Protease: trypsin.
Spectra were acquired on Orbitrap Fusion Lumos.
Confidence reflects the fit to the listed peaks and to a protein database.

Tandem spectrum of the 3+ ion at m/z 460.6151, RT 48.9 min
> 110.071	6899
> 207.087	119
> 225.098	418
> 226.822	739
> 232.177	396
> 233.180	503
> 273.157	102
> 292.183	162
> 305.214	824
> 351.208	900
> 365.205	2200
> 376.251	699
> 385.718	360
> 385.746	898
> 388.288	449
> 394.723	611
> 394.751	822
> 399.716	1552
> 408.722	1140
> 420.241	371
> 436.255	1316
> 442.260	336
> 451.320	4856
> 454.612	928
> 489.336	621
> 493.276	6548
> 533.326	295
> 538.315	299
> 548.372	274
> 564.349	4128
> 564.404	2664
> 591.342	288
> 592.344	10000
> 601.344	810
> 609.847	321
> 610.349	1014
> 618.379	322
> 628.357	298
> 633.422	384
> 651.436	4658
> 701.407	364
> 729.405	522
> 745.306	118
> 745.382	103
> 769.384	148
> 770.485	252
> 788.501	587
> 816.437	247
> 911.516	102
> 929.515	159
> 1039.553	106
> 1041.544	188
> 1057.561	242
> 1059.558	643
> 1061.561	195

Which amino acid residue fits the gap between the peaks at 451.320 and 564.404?
It works out to 113.084, which fits leucine or isoleucine (L/I) (residue mass 113.084).

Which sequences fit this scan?
  (+304.21)-MGVHSLK(+304.21)	very high

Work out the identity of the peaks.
{"110.071": "immonium H", "207.087": "internal-HS-H2O", "225.098": "internal-HS", "305.214": "whole tag", "365.205": "b4++", "385.746": "y4-H2O++", "394.751": "y4++", "399.716": "b5-H2O++", "408.722": "b5++", "436.255": "b1", "451.320": "y1", "454.612": "precursor-H2O+++", "493.276": "b2", "564.349": "a3", "564.404": "y2", "592.344": "b3", "633.422": "y3-H2O", "651.436": "y3", "701.407": "a4", "729.405": "b4", "770.485": "y4-H2O", "788.501": "y4", "816.437": "b5", "911.516": "b6-H2O", "929.515": "b6"}

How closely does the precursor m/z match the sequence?
The m/z should be 460.6157 in theory, so the error is -1.2 ppm.